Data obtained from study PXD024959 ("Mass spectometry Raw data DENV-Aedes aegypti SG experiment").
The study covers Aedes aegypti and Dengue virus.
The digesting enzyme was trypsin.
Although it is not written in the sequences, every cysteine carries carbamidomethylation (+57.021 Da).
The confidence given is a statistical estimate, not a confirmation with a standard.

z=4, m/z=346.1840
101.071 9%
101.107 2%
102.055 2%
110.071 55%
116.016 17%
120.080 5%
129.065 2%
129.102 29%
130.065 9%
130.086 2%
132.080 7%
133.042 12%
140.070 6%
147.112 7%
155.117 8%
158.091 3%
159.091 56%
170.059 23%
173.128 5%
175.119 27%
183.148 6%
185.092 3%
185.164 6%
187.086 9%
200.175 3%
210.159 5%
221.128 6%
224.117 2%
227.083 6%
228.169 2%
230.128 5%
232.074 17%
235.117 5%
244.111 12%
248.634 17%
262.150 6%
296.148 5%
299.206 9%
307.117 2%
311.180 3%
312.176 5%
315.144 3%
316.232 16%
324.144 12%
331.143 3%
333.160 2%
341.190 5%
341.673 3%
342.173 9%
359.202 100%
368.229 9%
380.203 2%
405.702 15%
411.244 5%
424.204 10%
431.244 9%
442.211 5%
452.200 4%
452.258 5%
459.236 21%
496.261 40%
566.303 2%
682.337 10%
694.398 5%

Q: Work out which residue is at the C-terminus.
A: R, arginine.

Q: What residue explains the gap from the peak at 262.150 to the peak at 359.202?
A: The spacing comes out at 97.052. That corresponds to proline (P), residue mass 97.053.

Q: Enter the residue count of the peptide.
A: Residues: 12.

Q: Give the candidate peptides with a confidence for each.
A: KVACIGAWHPSR [0.99]

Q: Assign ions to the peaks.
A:
- 359.202: y3
- 159.091: imm(W)
- 110.071: imm(H)
- 496.261: y4
- 175.119: y1
- 459.236: b4
- 232.074: internal AC
- 248.634: y4++
- 405.702: y7++
- 324.144: internal WH
- 133.042: imm(C(cam))
- 682.337: y5
- 342.173: y3-NH3
- 299.206: b3
- 101.071: internal GA-CO
- 431.244: a4
- 262.150: y2
- 341.190: y3-H2O
- 296.148: internal WH-CO
- 210.159: b2-H2O
- 442.211: b4-NH3
- 235.117: internal HP
- 452.200: internal GAWH
- 341.673: y5++
- 331.143: internal VAC
- 200.175: a2
- 315.144: internal GAW
- 185.092: internal PS
- 158.091: y1-NH3
- 333.160: y5-NH3++
- 228.169: b2
- 101.107: a1
- 129.065: internal GA

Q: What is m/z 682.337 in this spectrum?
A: m/z 682.337, ion y5, the last 5 residues (WHPSR), charge 1+.

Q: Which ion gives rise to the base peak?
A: Ion: y3. m/z: 359.202. Corresponds to the last 3 residues (PSR), charge 1+.